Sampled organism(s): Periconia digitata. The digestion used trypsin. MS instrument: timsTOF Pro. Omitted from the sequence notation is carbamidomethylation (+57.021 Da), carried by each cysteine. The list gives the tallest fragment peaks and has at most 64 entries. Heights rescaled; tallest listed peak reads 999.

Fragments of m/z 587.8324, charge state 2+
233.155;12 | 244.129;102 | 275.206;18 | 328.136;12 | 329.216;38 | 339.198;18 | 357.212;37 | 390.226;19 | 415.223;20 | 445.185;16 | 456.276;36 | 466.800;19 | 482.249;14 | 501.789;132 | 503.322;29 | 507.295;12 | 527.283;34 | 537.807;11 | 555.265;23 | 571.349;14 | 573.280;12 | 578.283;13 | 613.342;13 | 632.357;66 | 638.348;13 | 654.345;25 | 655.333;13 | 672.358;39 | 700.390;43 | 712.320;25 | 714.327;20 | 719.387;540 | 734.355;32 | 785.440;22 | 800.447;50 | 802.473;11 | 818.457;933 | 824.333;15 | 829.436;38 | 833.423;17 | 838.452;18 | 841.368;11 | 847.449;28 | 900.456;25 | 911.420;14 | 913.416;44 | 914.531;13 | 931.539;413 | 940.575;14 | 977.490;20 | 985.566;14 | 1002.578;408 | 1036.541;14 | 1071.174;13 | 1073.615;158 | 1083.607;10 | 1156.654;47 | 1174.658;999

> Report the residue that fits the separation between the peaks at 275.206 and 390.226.
The residue mass of aspartate (D) is 115.027, which matches the gap of 115.020.

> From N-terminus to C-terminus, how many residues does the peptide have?
Peptide length = 11 residues.

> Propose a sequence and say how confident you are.
TAAIVSELDKK
Estimated confidence: 99%

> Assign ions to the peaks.
275.206 → y2
390.226 → y3
503.322 → y4
632.357 → y5
719.387 → y6
818.457 → y7
931.539 → y8
1002.578 → y9
501.789 → y9++
1073.615 → y10
244.129 → b3
357.212 → b4
456.276 → b5
672.358 → b7
785.440 → b8
900.456 → b9
800.447 → y7-H2O
914.531 → y8-NH3
985.566 → y9-NH3
339.198 → b4-H2O
654.345 → b7-H2O
329.216 → a4
1174.658 → precursor

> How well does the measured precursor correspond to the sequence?
That is an error of -8.7 ppm, since the calculated m/z is 587.8375.

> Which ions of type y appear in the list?
y2, y3, y4, y5, y6, y7, y8, y9 and y10.

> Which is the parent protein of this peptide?
Glycine cleavage system P protein (PDIGIT_LOCUS13125, A0A9W4UR72), residues 504 to 514.

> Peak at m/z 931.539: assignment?
m/z 931.539 is labelled y8, which refers to the last 8 residues (IVSELDKK), charge 1+.